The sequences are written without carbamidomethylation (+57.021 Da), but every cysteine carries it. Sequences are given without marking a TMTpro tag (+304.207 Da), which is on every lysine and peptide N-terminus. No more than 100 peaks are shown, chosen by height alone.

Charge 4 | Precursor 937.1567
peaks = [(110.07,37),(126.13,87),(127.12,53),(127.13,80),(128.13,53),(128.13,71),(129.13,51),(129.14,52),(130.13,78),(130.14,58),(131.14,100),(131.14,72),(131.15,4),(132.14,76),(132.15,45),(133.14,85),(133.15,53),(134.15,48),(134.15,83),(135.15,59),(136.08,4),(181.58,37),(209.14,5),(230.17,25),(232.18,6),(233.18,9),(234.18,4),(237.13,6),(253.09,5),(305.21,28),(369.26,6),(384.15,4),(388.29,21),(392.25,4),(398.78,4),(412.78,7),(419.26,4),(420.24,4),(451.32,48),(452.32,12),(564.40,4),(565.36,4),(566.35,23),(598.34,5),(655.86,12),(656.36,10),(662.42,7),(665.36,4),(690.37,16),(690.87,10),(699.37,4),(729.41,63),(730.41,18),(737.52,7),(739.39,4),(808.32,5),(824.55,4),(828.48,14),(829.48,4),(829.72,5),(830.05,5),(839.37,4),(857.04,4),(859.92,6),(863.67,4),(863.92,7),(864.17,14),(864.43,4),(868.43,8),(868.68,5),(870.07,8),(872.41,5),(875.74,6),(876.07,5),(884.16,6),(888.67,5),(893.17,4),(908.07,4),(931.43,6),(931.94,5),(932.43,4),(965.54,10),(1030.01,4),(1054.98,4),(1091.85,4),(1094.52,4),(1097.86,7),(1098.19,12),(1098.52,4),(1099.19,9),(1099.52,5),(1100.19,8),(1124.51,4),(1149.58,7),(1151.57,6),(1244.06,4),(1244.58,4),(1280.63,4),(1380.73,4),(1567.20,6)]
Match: KSPCNDS[+79.9663]PNHS[+79.9663]FNNMS[+79.9663]DHVYDK (prob. 98%)
Precursor mass error: +0.4 ppm
Explained intensity: 81%
Bonds covered: 9 of 21
Order taken from the database: P3-N5, S7-D17
Identified fragments: {"110.07": "imm(H)", "126.13": "reporter ion", "127.12": "reporter ion", "127.13": "reporter ion", "128.13": "reporter ion", "128.13": "reporter ion", "129.13": "reporter ion", "129.14": "reporter ion", "130.13": "reporter ion", "130.14": "reporter ion", "131.14": "reporter ion", "131.14": "reporter ion", "131.15": "reporter ion", "132.14": "reporter ion", "132.15": "reporter ion", "133.14": "reporter ion", "133.15": "reporter ion", "134.15": "reporter ion", "134.15": "reporter ion", "135.15": "reporter ion", "136.08": "imm(Y)", "209.14": "internal HV-CO", "237.13": "internal HV", "253.09": "internal DH", "305.21": "cleaved tag", "369.26": "b1^2", "412.78": "b2^2", "451.32": "y1", "452.32": "y1 13C", "566.35": "y2", "598.34": "b5^2", "655.86": "b6^2", "656.36": "b6^2 13C", "690.37": "b7-H3PO4^2", "690.87": "b7-H3PO4^2 13C", "729.41": "y3", "730.41": "y3 13C", "737.52": "b1", "824.55": "b2", "828.48": "y4", "829.48": "y4 13C", "965.54": "y5", "1149.58": "y7-H3PO4", "1280.63": "y8-H3PO4"}

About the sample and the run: Sample: Plasmodium falciparum 3D7. Sample details: strain: 3D7; material: schizonts; treatment: compound 2 for 2 h then washout for 15 min; extract: phosphopeptides (SMOAC TiO2 and Fe-NTA), high pH reversed-phase fraction; tmt mix: PKG-GFP control, pkg T695A and pkg T695E lines (rapamycin treated), 3 biological x 2 technical replicates; fraction: 4. The peptides result from digestion with trypsin. The mass spectrometer used was Orbitrap Eclipse, with HCD as the fragmentation method.